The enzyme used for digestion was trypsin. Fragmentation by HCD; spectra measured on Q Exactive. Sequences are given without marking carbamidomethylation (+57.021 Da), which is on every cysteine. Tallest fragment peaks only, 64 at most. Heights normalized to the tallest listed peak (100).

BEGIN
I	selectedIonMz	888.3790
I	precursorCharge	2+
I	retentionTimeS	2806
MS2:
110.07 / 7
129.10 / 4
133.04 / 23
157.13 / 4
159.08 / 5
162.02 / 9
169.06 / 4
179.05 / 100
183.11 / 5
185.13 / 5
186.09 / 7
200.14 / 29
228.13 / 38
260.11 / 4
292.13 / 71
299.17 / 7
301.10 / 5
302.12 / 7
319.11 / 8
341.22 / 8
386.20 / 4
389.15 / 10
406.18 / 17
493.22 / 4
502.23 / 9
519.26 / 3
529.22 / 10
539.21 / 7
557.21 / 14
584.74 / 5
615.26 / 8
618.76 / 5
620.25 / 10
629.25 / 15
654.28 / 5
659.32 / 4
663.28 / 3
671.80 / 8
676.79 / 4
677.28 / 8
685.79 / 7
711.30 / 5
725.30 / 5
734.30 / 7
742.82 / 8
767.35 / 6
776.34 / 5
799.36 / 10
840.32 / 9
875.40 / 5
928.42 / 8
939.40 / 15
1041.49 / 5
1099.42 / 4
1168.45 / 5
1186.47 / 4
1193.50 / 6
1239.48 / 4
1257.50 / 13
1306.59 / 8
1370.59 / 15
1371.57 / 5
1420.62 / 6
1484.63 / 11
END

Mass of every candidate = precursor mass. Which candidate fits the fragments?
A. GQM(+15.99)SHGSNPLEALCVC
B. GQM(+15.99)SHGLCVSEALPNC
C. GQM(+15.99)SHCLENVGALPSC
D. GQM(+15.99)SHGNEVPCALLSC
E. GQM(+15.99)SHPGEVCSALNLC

GQM(+15.99)SHPGEVCSALNLC (E).

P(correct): 95%
Fragment ions:
mz,ion
179.05,y1
292.13,y2
228.13,int LN
200.14,int LN-CO
133.04,imm. C(cam)
406.18,y3
939.40,b9
629.25,b12^2
1370.59,b13
557.21,b5
1257.50,b12
1484.63,b14
389.15,y3-NH3
529.22,a5
799.36,b15^2
620.25,b12-H2O^2
502.23,y4-NH3
840.32,b8
341.22,int LNL
677.28,b13-NH3^2
319.11,int CSA
742.82,b14^2
1306.59,b13-CH4SO
685.79,b13^2
110.07,imm. H
734.30,b14-NH3^2
299.17,int ALN
186.09,b2
1193.50,b12-CH4SO
301.10,int CSA-H2O
875.40,b9-CH4SO
584.74,b11-H2O^2
185.13,int AL
1168.45,b11-H2O
159.08,int SA
1186.47,b11
1239.48,b12-H2O
386.20,int SALN
157.13,int AL-CO
1099.42,b10
169.06,b2-NH3
260.11,int VC
493.22,b5-CH4SO
676.79,b13-H2O^2
659.32,y6-H2O
519.26,y4